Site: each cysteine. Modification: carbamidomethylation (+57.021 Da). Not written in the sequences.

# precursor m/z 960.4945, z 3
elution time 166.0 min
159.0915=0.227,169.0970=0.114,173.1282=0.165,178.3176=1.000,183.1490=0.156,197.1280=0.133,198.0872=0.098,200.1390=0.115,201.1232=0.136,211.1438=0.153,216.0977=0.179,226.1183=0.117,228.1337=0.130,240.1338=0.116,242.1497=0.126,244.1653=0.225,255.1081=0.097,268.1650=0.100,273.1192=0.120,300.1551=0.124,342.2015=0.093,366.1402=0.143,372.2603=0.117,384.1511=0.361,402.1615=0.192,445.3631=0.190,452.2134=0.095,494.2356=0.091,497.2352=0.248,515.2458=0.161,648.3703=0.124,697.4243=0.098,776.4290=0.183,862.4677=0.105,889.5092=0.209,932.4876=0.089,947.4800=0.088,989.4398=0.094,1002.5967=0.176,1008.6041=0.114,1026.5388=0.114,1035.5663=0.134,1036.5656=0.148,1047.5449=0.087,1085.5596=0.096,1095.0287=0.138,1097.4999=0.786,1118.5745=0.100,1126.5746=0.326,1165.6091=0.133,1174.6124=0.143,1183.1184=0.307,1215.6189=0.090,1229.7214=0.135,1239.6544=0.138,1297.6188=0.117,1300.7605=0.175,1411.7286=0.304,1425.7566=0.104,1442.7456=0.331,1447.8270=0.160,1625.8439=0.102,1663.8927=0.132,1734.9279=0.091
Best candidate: EGSQILGTTEEASEFANLLLQEFKPK, 0.99
Modified residues: none
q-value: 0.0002
Neutral mass: 2878.462 Da
Labelled peaks: 244.17 y2 | 255.11 internal-GSQ-H2O | 273.12 internal-GSQ | 372.26 y3 | 384.15 b4-H2O | 402.16 b4 | 497.24 b5-H2O | 515.25 b5 | 648.37 y5 | 776.43 y6 | 889.51 y7 | 932.49 y16^2 | 1002.60 y8 | 1047.54 y18^2 | 1126.57 y20^2 | 1174.61 y21-NH3^2 | 1183.12 y21^2 | 1229.72 y10 | 1239.65 y22^2 | 1300.76 y11 | 1447.83 y12 | 1663.89 y14 | 1734.93 y15

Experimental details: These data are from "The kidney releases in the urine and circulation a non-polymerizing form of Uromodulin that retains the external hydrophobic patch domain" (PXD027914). Experimental condition: organism: Homo sapiens; method: Orbitrap Fusion Lumos, trypsin digest, EThcD. The enzyme used for digestion was trypsin. Fragmentation technique: HCD.